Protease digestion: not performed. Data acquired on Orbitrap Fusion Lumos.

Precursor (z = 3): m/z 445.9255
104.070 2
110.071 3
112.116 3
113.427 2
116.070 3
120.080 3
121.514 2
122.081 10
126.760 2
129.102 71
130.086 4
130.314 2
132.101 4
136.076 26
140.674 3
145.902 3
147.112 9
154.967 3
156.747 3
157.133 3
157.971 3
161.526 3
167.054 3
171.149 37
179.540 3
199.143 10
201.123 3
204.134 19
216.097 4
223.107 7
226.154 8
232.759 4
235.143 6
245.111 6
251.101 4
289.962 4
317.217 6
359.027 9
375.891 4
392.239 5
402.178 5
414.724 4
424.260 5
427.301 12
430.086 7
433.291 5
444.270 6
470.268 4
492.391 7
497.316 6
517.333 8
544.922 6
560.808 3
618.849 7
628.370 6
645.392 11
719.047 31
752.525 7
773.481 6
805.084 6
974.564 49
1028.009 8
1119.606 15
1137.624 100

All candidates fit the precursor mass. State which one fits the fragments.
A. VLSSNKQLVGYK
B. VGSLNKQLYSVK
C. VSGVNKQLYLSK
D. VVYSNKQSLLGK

Answer D: VVYSNKQSLLGK.

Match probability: 0.99
Labelled peaks:
- y10, 1137.62
- y1-18, 129.10
- y9, 974.56
- a2, 171.15
- imm(Y), 136.08
- y2, 204.13
- y10-18, 1119.61
- y6, 645.39
- b2, 199.14
- y1, 147.11
- y5, 517.33
- internal YS-28, 223.11
- y11^2, 618.85
- y3, 317.22
- y8^2, 444.27
- y6-17, 628.37
- y7, 773.48
- internal YS, 251.10
- internal QS, 216.10
- y1-17, 130.09
- internal SL, 201.12
- y10-17^2, 560.81